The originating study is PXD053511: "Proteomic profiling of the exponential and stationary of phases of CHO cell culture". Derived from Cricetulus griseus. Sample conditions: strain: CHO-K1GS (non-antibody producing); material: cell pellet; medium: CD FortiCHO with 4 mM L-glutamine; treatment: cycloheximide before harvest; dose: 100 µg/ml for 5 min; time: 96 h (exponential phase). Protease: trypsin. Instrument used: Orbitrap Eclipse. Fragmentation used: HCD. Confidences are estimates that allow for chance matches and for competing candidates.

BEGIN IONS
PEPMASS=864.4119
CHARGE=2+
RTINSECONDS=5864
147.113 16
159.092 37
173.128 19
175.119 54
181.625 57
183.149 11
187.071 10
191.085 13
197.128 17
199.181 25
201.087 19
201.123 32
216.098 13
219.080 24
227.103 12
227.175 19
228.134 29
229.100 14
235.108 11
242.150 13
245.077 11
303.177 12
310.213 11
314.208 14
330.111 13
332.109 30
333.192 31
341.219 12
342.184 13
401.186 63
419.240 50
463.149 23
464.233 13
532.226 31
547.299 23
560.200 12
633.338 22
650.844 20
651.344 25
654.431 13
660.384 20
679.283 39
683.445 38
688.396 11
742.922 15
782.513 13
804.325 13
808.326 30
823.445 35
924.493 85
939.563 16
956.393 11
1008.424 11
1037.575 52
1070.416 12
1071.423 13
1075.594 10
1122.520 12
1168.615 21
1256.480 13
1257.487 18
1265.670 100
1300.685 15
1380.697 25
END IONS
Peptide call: MSEDPMLTYLQPFR
Estimated confidence: confident
Next best: none close
Precursor error: +2.0 ppm; Matched intensity: 41%; Bonds covered: 11 of 13; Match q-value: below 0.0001; Precursor neutral mass: 1726.809 Da
Marked peaks: 1265.670 y10; 924.493 y7; 175.119 y1; 1037.575 y8; 419.240 y3; 823.445 y6; 332.109 SED internal; 1380.697 y11; 219.080 b2; 547.299 y4; 463.149 b4; 633.338 y10++; 1168.615 y9; 660.384 y5; 330.111 b3-H2O; 191.085 a2; 804.325 b7; 342.184 PML internal; 560.200 b5
Likely interfering peptide: AEVSQAC[Carbamidomethyl]NFLLSQQMADGGWGEDFESC[Carbamidomethyl]EQR/4 at m/z 863.12, with 201.087 b2; 303.177 y2; 679.283 y5; 808.326 y6; 1070.416 y8; 1256.480 y10